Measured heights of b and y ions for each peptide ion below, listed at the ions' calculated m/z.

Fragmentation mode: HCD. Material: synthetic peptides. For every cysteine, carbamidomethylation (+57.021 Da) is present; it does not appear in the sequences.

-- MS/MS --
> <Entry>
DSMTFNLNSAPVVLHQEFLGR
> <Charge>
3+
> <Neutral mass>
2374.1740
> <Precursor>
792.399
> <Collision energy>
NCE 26
- 175.119 ... 14 y1
- 334.107 ... 7 b3
- 435.154 ... 18 b4
- 647.867 ... 31 y11^2
- 683.385 ... 17 y12^2
- 726.902 ... 30 y13^2
- 749.394 ... 17 y6
- 783.923 ... 100 y14^2
- 840.465 ... 43 y15^2
- 886.453 ... 15 y7
- 897.487 ... 78 y16^2
- 971.021 ... 55 y17^2
- 999.537 ... 9 y8
- 1021.545 ... 29 y18^2
- 1294.727 ... 8 y11

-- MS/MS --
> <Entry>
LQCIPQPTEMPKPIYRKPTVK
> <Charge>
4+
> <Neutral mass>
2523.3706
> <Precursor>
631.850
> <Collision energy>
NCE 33
- 147.113 ... 5 y1
- 242.150 ... 36 b2
- 402.181 ... 28 b3
- 442.947 ... 1 y11^3
- 444.282 ... 4 y4
- 515.265 ... 9 b4
- 551.343 ... 11 y9^2
- 595.675 ... 17 y15^3
- 615.390 ... 2 y10^2
- 638.361 ... 1 y16^3
- 663.916 ... 17 y11^2
- 670.712 ... 19 y17^3
- 708.406 ... 4 y18^3
- 729.437 ... 7 y12^2
- 740.376 ... 2 b6
- 793.958 ... 7 y13^2
- 844.482 ... 7 y14^2
- 893.008 ... 100 y15^2
- 957.037 ... 2 y16^2
- 1005.564 ... 33 y17^2
- 1101.678 ... 9 y9
- 1326.826 ... 8 y11
- 1457.866 ... 1 y12

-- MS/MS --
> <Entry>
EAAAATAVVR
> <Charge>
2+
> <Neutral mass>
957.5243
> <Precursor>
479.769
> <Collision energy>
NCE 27
- 175.119 ... 7 y1
- 201.087 ... 21 b2
- 272.124 ... 17 b3
- 273.174 ... 2 y5^2
- 274.187 ... 7 y2
- 308.692 ... 2 y6^2
- 343.161 ... 6 b4
- 344.211 ... 1 y7^2
- 373.256 ... 14 y3
- 379.730 ... 1 y8^2
- 414.198 ... 2 b5
- 415.248 ... 1 y9^2
- 444.293 ... 31 y4
- 515.246 ... 1 b6
- 545.341 ... 89 y5
- 616.378 ... 100 y6
- 687.415 ... 52 y7
- 758.452 ... 55 y8
- 829.489 ... 3 y9

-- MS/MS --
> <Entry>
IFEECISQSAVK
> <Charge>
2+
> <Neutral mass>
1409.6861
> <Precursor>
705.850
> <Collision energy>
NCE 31
- 147.113 ... 33 y1
- 246.181 ... 10 y2
- 261.160 ... 69 b2
- 317.218 ... 7 y3
- 390.202 ... 18 b3
- 404.250 ... 18 y4
- 446.731 ... 6 y8^2
- 519.245 ... 11 b4
- 532.309 ... 11 y5
- 575.774 ... 3 y10^2
- 619.341 ... 70 y6
- 649.308 ... 27 y11^2
- 679.276 ... 6 b5
- 732.425 ... 35 y7
- 892.456 ... 60 y8
- 1021.498 ... 65 y9
- 1150.541 ... 100 y10
- 1297.609 ... 23 y11

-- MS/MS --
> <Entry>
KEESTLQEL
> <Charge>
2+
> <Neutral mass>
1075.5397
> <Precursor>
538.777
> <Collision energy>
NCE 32
- 132.102 ... 100 y1
- 258.145 ... 12 b2
- 261.145 ... 13 y2
- 344.679 ... 4 b6^2
- 387.187 ... 20 b3
- 389.203 ... 7 y3
- 473.230 ... 6 b8^2
- 474.219 ... 10 b4
- 575.267 ... 73 b5
- 688.351 ... 90 b6
- 816.410 ... 56 b7
- 945.452 ... 26 b8

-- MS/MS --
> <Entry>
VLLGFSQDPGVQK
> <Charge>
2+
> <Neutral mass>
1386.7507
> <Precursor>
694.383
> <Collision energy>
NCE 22
- 147.113 ... 11 y1
- 213.160 ... 62 b2
- 275.171 ... 15 y2
- 326.244 ... 21 b3
- 383.265 ... 13 b4
- 431.261 ... 5 y4
- 503.254 ... 4 y9^2
- 528.314 ... 60 y5
- 530.334 ... 15 b5
- 531.764 ... 5 y10^2
- 588.306 ... 100 y11^2
- 617.366 ... 5 b6
- 643.341 ... 14 y6
- 644.848 ... 14 y12^2
- 745.424 ... 5 b7
- 771.400 ... 13 y7
- 858.432 ... 49 y8
- 860.451 ... 22 b8
- 1005.500 ... 15 y9
- 1062.521 ... 58 y10
- 1113.594 ... 7 b11
- 1175.605 ... 30 y11
- 1241.652 ... 3 b12

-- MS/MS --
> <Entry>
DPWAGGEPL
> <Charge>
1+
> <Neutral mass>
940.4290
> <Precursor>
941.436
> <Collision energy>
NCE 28
- 132.102 ... 2 y1
- 213.087 ... 6 b2
- 229.155 ... 34 y2
- 358.197 ... 1 y3
- 399.166 ... 39 b3
- 470.203 ... 39 b4
- 472.240 ... 2 y5
- 527.225 ... 17 b5
- 543.277 ... 5 y6
- 584.246 ... 27 b6
- 713.289 ... 100 b7
- 729.357 ... 2 y7
- 810.342 ... 2 b8
- 826.409 ... 1 y8

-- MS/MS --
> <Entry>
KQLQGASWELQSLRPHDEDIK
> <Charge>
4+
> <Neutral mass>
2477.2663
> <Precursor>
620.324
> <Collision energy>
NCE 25
- 147.113 ... 20 y1
- 260.197 ... 64 y2
- 357.201 ... 7 b7^2
- 370.245 ... 7 b3
- 446.565 ... 7 y11^3
- 450.240 ... 6 b8^2
- 484.260 ... 17 y12^3
- 498.303 ... 7 b4
- 514.762 ... 20 b9^2
- 527.274 ... 14 y13^3
- 555.325 ... 10 b5
- 561.799 ... 10 y9^2
- 571.304 ... 9 b10^2
- 589.300 ... 24 y14^3
- 605.315 ... 57 y10^2
- 618.311 ... 15 y15^3
- 626.362 ... 18 b6
- 669.344 ... 100 y11^2
- 713.394 ... 32 b7
- 725.886 ... 85 y12^2
- 740.366 ... 85 b19^3
- 778.061 ... 14 b20^3
- 790.407 ... 81 y13^2
- 883.447 ... 22 y14^2
- 899.473 ... 17 b8
- 926.963 ... 17 y15^2
- 1028.516 ... 15 b9

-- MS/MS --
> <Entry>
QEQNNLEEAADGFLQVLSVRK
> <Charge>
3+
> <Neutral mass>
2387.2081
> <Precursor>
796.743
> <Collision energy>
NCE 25
- 147.113 ... 5 y1
- 258.108 ... 25 b2
- 303.214 ... 3 y2
- 386.167 ... 8 b3
- 415.266 ... 5 y7^2
- 471.808 ... 5 y8^2
- 489.314 ... 11 y4
- 573.853 ... 21 y10^2
- 602.398 ... 13 y5
- 631.367 ... 11 y11^2
- 666.885 ... 16 y12^2
- 701.467 ... 13 y6
- 702.404 ... 32 y13^2
- 766.925 ... 53 y14^2
- 829.525 ... 15 y7
- 831.446 ... 100 y15^2
- 887.989 ... 51 y16^2
- 942.609 ... 8 y8
- 945.010 ... 34 y17^2
- 1002.031 ... 42 y18^2
- 1066.061 ... 29 y19^2
- 1130.582 ... 6 y20^2